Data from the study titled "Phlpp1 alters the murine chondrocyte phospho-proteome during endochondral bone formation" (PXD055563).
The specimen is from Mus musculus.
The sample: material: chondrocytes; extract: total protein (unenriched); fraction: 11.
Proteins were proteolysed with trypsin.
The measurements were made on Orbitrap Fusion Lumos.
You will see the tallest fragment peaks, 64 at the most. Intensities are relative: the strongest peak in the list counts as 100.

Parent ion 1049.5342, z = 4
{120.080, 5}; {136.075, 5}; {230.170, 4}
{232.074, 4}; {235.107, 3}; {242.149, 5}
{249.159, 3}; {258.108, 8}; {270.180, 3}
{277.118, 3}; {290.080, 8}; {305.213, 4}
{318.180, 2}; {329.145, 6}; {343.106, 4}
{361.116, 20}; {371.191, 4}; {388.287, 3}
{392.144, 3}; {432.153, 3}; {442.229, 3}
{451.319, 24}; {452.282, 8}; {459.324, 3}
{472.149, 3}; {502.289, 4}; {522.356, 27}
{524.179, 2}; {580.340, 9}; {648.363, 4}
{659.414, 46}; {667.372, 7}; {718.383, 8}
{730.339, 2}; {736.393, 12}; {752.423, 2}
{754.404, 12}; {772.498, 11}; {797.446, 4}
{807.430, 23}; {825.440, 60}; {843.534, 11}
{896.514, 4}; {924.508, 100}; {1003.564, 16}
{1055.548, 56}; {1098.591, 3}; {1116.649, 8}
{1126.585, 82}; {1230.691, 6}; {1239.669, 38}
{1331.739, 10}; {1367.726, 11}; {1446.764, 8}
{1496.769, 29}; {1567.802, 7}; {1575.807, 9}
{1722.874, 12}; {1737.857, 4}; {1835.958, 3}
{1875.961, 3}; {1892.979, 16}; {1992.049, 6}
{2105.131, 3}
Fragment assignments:
mz,ion
451.32,y1 +K(tmtpro)
522.36,y2 +A
659.41,y3 +H
772.50,y4 +I
843.53,y5 +A
1003.56,y6 +C(cam)
502.29,y6(2+)
1116.65,y7 +L
1230.69,y8 +N
1331.74,y9 +T
1446.76,y10 +D
1575.81,y11 +E
1722.87,y12 +F
1835.96,y13 +L
1892.98,y14 +G
1992.05,y15 +V
2105.13,y16 +L
452.28,b1 +(tmtpro)-F
580.34,b2 +Q
667.37,b3 +S
754.40,b4 +S
825.44,b5 +A
924.51,b6 +V
1055.55,b7 +M
1126.59,b8 +A
1239.67,b9 +L
1367.73,b10 +Q
1496.77,b11 +E
1567.80,b12 +A
1875.96,y14-NH3
736.39,b4-H2O
807.43,b5-H2O
797.45,a5
896.51,a6
1098.59,a8
232.07,int AC(cam)
235.11,int AY
242.15,int LQ
258.11,int QE
270.18,int LVG
277.12,int FE
290.08,int C(cam)E
318.18,int GLF
329.15,int QEA
343.11,int EAC(cam)-H2O
361.12,int EAC(cam)
371.19,int LQE
392.14,int FED
432.15,int AC(cam)EA
442.23,int ALQE
524.18,int C(cam)EAY
120.08,immonium F
136.08,immonium Y
305.21,whole tag
Putative peptide: (tmtpro)-FQSSAVMALQEAC(cam)EAYLVGLFEDTNLC(cam)AIHAK(tmtpro)
Certainty: 99%
Chemical formula: C173[13C]14H294N42[15N]4O56S3 | Monoisotopic mass: 4194.1085 Da | Precursor error: -0.2 ppm | Explained intensity: 96% | Residues whose order the peaks leave open: C13-Y16